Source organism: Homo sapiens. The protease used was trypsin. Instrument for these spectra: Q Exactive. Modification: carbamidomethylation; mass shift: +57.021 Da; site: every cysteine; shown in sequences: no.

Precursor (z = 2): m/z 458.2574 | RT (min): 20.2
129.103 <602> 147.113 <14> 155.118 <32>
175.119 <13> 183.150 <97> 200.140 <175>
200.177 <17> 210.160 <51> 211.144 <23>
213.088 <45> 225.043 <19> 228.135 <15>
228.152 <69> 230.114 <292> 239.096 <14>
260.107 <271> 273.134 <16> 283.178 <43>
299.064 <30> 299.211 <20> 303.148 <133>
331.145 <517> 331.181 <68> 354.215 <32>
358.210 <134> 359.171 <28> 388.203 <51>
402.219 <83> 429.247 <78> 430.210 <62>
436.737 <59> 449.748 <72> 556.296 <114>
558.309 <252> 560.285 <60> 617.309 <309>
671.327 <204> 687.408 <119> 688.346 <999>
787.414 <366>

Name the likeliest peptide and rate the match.
KVAGMAKPN
Chance of being right: 99%

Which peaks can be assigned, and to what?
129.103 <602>[?] 147.113 <14>[?] 155.118 <32>[?]
175.119 <13>[?] 183.150 <97>[?] 200.140 <175>[int(AK)]
200.177 <17>[a2] 210.160 <51>[b2-H2O] 211.144 <23>[b2-NH3]
213.088 <45>[y2-NH3] 225.043 <19>[?] 228.135 <15>[int(VAG)]
228.152 <69>[?] 230.114 <292>[y2] 239.096 <14>[?]
260.107 <271>[int(AGM)] 273.134 <16>[?] 283.178 <43>[?]
299.064 <30>[?] 299.211 <20>[b3] 303.148 <133>[?]
331.145 <517>[int(AGMA)] 331.181 <68>[int(MAK)] 354.215 <32>[?]
358.210 <134>[y3] 359.171 <28>[?] 388.203 <51>[int(GMAK)]
402.219 <83>[?] 429.247 <78>[y4] 430.210 <62>[?]
436.737 <59>[?] 449.748 <72>[precursor-NH3^2+] 556.296 <114>[?]
558.309 <252>[b6] 560.285 <60>[y5] 617.309 <309>[y6]
671.327 <204>[y7-NH3] 687.408 <119>[?] 688.346 <999>[y7]
787.414 <366>[y8]

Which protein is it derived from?
Fatty acid-binding protein, adipocyte (FABP4, P15090), residues 32 to 40.

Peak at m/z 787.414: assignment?
The m/z 787.414 peak is y8, meaning the last 8 residues (VAGMAKPN), charge 1+.

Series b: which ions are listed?
b3 and b6.

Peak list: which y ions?
y2, y3, y4, y5, y6, y7 and y8.